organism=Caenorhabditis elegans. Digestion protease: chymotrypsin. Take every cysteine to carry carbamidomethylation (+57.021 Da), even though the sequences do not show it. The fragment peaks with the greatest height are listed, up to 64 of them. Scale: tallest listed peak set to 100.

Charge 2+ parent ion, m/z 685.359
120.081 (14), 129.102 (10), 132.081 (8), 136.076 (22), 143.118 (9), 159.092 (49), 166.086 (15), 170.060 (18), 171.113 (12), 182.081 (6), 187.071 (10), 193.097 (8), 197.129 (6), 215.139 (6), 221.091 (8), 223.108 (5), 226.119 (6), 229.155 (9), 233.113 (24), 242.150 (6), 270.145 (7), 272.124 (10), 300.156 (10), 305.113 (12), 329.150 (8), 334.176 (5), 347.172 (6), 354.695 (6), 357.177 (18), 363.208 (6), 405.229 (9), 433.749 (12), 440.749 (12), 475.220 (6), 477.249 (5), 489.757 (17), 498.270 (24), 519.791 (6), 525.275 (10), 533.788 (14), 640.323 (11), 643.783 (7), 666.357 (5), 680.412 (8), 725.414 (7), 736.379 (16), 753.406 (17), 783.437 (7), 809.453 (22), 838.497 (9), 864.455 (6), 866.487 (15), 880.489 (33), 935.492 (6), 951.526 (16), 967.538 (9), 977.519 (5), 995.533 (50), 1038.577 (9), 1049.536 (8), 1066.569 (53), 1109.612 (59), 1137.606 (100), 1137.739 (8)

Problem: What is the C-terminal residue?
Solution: Aspartate, symbol D.

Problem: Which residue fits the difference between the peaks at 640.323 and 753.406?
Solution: The difference is 113.083, which corresponds to leucine or isoleucine (L/I), residue mass 113.084.

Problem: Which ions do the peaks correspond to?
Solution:
mz,ion
233.113,y2
640.323,b5
753.406,b6
866.487,b7
433.749,b7(2+)
995.533,b8
498.270,b8(2+)
1066.569,b9
533.788,b9(2+)
1137.606,b10
357.177,y4-H2O
736.379,b6-NH3
977.519,b8-H2O
489.757,b8-NH3(2+)
1049.536,b9-NH3
525.275,b9-NH3(2+)
725.414,a6
838.497,a7
967.538,a8
1038.577,a9
1109.612,a10
143.118,int. AV-CO
171.113,int. AV
242.150,int. AAV
272.124,int. EAA
680.412,int. PAREII
159.092,immonium W

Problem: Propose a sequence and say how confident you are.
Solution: {"WPAREIIEAAVD": 0.99}

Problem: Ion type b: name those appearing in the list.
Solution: b5, b6, b7, b8, b9 and b10.

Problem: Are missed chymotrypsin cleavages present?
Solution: Zero.

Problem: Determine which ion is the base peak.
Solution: The ion at m/z 1137.606 is b10, corresponding to the first 10 residues (WPAREIIEAA), charge 1+.

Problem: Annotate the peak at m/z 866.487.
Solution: Peak m/z 866.487 -> b7: the first 7 residues (WPAREII), charge 1+.